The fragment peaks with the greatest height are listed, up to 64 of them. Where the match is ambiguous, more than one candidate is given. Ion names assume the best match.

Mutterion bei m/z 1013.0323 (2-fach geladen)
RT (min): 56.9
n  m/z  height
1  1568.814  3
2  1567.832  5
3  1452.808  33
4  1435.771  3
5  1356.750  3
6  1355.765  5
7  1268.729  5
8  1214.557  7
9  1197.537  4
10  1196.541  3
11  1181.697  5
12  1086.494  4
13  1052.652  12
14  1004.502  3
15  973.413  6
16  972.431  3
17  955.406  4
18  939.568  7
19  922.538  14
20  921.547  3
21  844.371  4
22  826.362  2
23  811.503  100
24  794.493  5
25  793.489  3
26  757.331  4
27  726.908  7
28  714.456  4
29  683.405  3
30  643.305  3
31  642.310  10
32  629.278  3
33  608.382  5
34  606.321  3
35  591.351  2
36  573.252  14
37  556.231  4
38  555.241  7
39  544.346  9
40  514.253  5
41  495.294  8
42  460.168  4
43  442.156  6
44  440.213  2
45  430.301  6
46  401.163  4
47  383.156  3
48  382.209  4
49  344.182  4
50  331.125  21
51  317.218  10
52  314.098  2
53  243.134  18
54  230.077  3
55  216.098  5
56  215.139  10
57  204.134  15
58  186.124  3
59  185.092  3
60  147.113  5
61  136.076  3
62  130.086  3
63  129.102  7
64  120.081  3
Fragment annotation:
147.11  y1 +K
204.13  y2 +G
317.22  y3 +L
430.30  y4 +L
544.35  y5 +N
714.46  y7 +GL
811.50  y8 +P
939.57  y9 +Q
1052.65  y10 +L
1181.70  y11 +E
591.35  y11++
1268.73  y12 +S
1355.77  y13 +S
1452.81  y14 +P
726.91  y14++
1567.83  y15 +D
243.13  b2 +IE
344.18  b3 +T
573.25  b5 +ND
757.33  b7 +PS
844.37  b8 +S
973.41  b9 +E
1086.49  b10 +L
1214.56  b11 +Q
129.10  y1-H2O
130.09  y1-NH3
186.12  y2-H2O
922.54  y9-NH3
1435.77  y14-NH3
440.21  b4-H2O
555.24  b5-H2O
556.23  b5-NH3
826.36  b8-H2O
955.41  b9-H2O
1196.54  b11-H2O
1197.54  b11-NH3
215.14  a2
185.09  PS internal
216.10  TN internal
230.08  ND internal
331.13  TND internal
382.21  PGLN internal
460.17  ETND internal
495.29  PGLNL internal
514.25  PSSEL internal
608.38  PGLNLL internal
642.31  PSSELQ internal
Top hit: IETNDPSSELQPGLNLLGK
Confidence: 0.99
Molecular formula: C87H145N23O32; Matched intensity: 88%; Bond coverage: 16 of 18; Neutral mass: 2024.050 Da

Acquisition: The proteins underwent trypsin digestion. Dissociation method: HCD.